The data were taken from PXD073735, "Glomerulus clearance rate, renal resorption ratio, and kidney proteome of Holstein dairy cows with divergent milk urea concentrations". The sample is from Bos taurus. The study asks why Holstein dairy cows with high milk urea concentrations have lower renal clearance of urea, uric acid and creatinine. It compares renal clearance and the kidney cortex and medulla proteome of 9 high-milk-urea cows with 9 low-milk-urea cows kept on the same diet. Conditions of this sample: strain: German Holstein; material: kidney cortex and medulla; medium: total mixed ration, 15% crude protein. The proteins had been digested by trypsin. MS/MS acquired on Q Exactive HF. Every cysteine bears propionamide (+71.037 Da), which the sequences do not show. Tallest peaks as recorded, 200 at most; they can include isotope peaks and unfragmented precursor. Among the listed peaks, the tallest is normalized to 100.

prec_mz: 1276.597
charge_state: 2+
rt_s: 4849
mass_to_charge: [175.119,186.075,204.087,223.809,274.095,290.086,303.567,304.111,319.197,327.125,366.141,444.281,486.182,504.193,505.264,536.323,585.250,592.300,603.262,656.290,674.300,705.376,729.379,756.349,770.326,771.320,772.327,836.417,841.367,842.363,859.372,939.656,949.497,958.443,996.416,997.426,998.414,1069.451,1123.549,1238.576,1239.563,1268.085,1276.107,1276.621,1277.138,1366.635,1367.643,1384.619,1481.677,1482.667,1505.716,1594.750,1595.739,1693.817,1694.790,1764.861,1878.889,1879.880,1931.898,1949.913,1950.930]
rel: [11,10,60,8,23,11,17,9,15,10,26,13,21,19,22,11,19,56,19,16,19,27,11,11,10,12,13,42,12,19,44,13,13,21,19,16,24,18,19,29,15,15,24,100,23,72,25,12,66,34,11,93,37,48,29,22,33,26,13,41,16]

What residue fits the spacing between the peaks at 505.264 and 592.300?
Taking the difference yields 87.036, in agreement with serine (S), residue mass 87.032.

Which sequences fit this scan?
AETSDVANAVLDGADCIMLSGETAK (confidence 98%)

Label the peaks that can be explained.
m/z 319.20: y3
m/z 505.26: y5
m/z 592.30: y6
m/z 705.38: y7
m/z 836.42: y8
m/z 949.50: y9
m/z 1123.55: y10
m/z 1238.58: y11
m/z 1366.64: y13
m/z 1481.68: y14
m/z 1594.75: y15
m/z 1693.82: y16
m/z 1764.86: y17
m/z 1878.89: y18
m/z 1949.91: y19
m/z 504.19: b5
m/z 603.26: b6
m/z 674.30: b7
m/z 859.37: b9
m/z 958.44: b10
m/z 1931.90: y19-H2O
m/z 486.18: b5-H2O
m/z 585.25: b6-H2O
m/z 656.29: b7-H2O
m/z 770.33: b8-H2O
m/z 771.32: b8-NH3
m/z 841.37: b9-H2O
m/z 842.36: b9-NH3
m/z 1268.09: parent-NH3²⁺
m/z 1367.64: y13 M+1
m/z 1879.88: y18 M+1
m/z 1950.93: y19 M+1

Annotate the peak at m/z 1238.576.
The peak at m/z 1238.576 belongs to y11, i.e. the last 11 residues (DCIMLSGETAK), charge 1+.

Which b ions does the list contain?
b5, b6, b7, b9 and b10.

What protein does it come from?
Pyruvate kinase (PKLR, A0AAA9SCU3), residues 386 to 410.